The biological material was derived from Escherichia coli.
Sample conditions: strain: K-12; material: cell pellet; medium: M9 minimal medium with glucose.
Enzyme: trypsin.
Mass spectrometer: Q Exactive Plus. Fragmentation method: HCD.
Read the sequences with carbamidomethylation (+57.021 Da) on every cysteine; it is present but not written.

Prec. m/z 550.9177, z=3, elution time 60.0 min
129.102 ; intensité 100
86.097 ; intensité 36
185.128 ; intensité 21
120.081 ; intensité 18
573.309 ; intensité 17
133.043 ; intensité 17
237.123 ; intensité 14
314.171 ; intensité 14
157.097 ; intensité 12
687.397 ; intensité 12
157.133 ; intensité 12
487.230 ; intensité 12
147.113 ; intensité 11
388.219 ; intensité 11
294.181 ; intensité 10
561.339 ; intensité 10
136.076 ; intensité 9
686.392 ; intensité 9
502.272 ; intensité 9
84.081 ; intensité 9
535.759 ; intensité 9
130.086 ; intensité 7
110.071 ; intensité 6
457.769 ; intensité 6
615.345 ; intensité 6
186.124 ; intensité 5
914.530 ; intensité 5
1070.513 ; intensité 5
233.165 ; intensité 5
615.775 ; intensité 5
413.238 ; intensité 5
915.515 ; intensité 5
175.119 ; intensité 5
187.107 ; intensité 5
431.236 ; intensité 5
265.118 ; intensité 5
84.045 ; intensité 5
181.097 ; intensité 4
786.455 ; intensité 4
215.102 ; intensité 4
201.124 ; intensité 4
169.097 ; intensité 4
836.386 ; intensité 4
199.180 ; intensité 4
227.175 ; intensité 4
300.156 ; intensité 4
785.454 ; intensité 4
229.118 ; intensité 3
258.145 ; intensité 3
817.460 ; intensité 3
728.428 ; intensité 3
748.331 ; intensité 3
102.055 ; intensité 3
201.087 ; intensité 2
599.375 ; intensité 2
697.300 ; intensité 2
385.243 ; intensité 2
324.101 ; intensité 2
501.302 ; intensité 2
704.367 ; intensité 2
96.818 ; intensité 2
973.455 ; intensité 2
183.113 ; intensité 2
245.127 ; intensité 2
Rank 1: GVTYCPHCDGPLFK (0.99)
Chemical formula: C73H107N19O21S2; Error: -1.1 ppm; Matched intensity: 58%; Cleavages seen: 8 of 13; From protein: Alkyl hydroperoxide reductase subunit F (ahpF, P35340); Species: Escherichia coli; Residues whose order the peaks leave open: G1-V2, H7-D9, G10-L12
Peaks accounted for: [(147.11, "y1"), (294.18, "y2"), (561.34, "y5"), (973.46, "y8"), (487.23, "y8++"), (1070.51, "y9"), (535.76, "y9++"), (615.78, "y10++"), (697.30, "y11++"), (157.10, "b2"), (258.15, "b3"), (130.09, "y1-NH3"), (129.10, "a2"), (183.11, "VT-H2O internal"), (201.12, "VT internal"), (237.12, "TY-CO internal"), (265.12, "TY internal"), (324.10, "YC internal"), (84.08, "imm(K-NH3)"), (86.10, "imm(L/I)"), (110.07, "imm(H)"), (120.08, "imm(F)"), (133.04, "imm(C(cam))"), (136.08, "imm(Y)")]
Probably mixed in: LAEVLAAANAR [z=2] - y1 175.12, b2 185.13, b3 314.17, b4 413.24, y4 431.24, y5 502.27, y6 573.31, y7 686.39